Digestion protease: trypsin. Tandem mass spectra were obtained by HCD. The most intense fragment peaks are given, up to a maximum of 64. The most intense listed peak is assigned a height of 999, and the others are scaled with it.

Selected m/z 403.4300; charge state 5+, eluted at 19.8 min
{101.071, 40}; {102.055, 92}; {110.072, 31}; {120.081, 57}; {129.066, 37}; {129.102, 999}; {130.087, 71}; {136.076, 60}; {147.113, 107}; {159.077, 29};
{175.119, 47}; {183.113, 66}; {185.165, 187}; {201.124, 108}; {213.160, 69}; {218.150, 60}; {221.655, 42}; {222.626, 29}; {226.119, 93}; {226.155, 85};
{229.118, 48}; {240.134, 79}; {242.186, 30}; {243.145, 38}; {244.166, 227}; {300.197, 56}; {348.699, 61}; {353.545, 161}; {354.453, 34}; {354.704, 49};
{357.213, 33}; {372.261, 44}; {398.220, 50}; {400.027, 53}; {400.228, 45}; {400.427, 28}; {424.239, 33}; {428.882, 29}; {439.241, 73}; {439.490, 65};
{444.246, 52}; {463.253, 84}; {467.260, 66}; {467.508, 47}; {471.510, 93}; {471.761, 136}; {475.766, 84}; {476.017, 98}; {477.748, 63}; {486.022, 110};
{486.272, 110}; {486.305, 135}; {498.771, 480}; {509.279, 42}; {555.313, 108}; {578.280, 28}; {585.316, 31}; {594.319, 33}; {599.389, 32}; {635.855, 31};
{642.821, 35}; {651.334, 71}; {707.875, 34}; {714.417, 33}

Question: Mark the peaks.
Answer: 147.113 [y1+], 244.166 [y2+], 372.261 [y3+], 486.305 [y4+], 599.389 [y5+], 300.197 [y5++], 714.417 [y6+], 594.319 [y10++], 439.241 [y11+++], 242.186 [b2+], 357.213 [b9+++], 707.875 [b12++], 129.102 [y1-H2O+], 130.087 [y1-NH3+], 226.155 [y2-H2O+], 585.316 [y10-H2O++], 400.027 [prec-NH3^5], 102.055 [imm(E)], 400.228 [prec-NH3^5 iso1], 400.427 [prec-NH3^5 iso2]

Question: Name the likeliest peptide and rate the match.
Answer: IKEVEVKKDTEDINKPK [0.99]

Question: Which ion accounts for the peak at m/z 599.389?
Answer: At m/z 599.389 the ion is y5+, which denotes the last 5 residues (INKPK), charge 1+.

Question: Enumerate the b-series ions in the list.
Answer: b2, b9 and b12.